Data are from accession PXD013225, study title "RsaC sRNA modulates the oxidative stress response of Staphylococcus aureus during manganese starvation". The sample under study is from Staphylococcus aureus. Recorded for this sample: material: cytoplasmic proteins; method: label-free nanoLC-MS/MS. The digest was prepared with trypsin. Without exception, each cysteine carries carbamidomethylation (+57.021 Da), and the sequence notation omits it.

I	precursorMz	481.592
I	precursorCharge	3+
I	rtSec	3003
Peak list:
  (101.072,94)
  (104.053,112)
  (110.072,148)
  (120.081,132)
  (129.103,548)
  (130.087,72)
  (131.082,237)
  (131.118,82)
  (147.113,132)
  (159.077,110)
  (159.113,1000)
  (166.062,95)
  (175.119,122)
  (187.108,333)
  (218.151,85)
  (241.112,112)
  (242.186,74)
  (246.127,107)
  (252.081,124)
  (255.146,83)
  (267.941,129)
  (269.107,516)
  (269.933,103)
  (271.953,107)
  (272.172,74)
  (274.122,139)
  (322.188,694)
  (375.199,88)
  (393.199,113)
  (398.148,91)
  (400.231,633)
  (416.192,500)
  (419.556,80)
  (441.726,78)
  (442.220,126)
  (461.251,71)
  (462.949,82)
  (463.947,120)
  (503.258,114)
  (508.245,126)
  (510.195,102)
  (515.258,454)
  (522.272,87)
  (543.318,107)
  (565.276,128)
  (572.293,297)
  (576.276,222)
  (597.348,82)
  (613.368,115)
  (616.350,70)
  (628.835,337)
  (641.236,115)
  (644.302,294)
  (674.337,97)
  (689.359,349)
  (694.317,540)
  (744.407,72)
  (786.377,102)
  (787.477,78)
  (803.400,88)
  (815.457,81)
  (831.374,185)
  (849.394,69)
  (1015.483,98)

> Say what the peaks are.
175.119: y1 +R | 272.172: y2 +P | 400.231: y4 +GA | 515.258: y5 +N(deam) | 644.302: y6 +E | 1015.483: y9 +DQK | 508.245: y9^2 | 572.293: y10^2 +K | 628.835: y11^2 +L | 419.556: y11^3 | 187.108: b2 +SV | 543.318: b5 +LKD | 522.272: b9^2 | 255.146: y2-17 | 441.726: y8-18^2 | 442.220: y8-17^2 | 159.113: a2 | 101.072: imm. Q

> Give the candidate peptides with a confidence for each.
SVLKDQKEN(deam)GAPR (very strong)